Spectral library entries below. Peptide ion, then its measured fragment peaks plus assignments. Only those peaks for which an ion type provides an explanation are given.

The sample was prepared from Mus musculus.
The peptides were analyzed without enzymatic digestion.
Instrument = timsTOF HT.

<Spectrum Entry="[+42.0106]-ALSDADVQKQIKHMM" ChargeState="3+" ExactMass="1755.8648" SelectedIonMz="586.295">
<mz_values>227.138 389.129 418.158 507.302 546.254 548.610 571.817 629.324 629.829 659.333 664.846 722.358 756.873 757.367 765.874 813.421 822.416 915.482</mz_values>
<intensity_values>5 7 17 5 14 7 8 14 14 7 8 41 6 8 100 6 33 4</intensity_values>
<ion>"b2" "SDAD internal" "y3" "QIKH internal" "y4" "y14^3+" "y9^2+" "y10^2+" "y10^2+ M+1" "y5" "y11^2+" "y12^2+" "y13-H2O^2+" "y13-NH3^2+" "y13^2+" "y14-H2O^2+" "y14^2+" "y7"</ion>
</Spectrum>
Confidence in the match: 99%